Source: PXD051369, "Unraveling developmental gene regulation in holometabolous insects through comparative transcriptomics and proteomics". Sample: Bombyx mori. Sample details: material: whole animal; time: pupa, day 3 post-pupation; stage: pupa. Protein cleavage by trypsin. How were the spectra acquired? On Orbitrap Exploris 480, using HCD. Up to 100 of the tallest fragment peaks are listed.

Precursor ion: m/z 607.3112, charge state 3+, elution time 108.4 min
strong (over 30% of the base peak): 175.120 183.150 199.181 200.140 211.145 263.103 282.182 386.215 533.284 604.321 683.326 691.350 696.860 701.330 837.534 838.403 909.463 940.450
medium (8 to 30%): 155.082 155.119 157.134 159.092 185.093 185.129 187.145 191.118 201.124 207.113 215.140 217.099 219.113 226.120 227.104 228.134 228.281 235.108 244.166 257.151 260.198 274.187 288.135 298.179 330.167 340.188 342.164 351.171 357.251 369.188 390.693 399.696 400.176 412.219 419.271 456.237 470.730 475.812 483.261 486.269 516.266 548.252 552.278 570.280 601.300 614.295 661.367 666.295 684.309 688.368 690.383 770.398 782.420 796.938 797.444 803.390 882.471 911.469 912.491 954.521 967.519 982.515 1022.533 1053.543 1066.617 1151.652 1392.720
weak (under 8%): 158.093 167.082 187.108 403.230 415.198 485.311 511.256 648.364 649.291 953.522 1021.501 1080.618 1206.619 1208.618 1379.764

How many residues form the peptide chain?
Residues: 17.

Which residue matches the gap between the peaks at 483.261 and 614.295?
Here the gap is 131.034, a match for methionine (M) with its residue mass of 131.040.

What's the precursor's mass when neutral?
M = (m/z − 1.00728) × 3 = 1818.912 Da.

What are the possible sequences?
  PSLNAMSPLAFSAFPNR [99%]

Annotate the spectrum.
691.350 (y6), 604.321 (y5), 386.215 (y3), 909.463 (y8), 533.284 (y4), 683.326 (b7-H2O), 175.120 (y1), 701.330 (b7), 282.182 (PLA internal), 369.188 (y3-NH3), 911.469 (b9), 684.309 (b7-NH3), 483.261 (b5), 614.295 (b6), 982.515 (b10), 412.219 (b4), 185.093 (b2), 298.179 (b3), 1022.533 (y9), 601.300 (parent-H2O+++), 516.266 (y4-NH3), 167.082 (b2-H2O), 1206.619 (y11), 158.093 (y1-NH3)

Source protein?
Inter-alpha-trypsin inhibitor heavy chain H4-like (A0A8R2HM57), residues 719 to 735; it is shared, with other genes numbering 1.